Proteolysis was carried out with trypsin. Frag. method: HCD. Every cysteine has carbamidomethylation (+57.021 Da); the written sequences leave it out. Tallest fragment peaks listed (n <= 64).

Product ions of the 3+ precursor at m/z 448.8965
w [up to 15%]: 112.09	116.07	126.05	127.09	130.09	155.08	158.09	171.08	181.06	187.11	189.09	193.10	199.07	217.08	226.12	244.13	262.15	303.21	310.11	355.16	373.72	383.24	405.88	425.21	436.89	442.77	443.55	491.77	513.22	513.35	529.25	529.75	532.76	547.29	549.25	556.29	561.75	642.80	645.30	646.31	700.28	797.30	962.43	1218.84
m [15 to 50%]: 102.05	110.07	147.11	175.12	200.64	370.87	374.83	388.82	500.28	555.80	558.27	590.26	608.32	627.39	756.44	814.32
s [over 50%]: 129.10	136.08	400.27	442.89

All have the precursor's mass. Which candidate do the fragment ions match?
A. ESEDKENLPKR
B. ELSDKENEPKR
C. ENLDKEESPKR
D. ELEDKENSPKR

A; ESEDKENLPKR.

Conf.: secure, 99%
Identified fragments: 400.27: y3, 442.89: prec-H2O 3+, 102.05: a1, 175.12: y1, 608.32: y10 2+, 814.32: b7-H2O, 500.28: y8 2+, 756.44: y6, 200.64: y3 2+, 555.80: y9-H2O 2+, 627.39: y5, 199.07: b2-H2O, 442.77: y7 2+, 405.88: y10 3+, 303.21: y2, 189.09: a2, 513.22: b9-NH3 2+, 700.28: b6-H2O, 556.29: y9-NH3 2+, 513.35: y4, 112.09: Imm-R-NH3, 383.24: y3-NH3, 158.09: y1-NH3, 217.08: b2, 244.13: internal DK, 491.77: y8-NH3 2+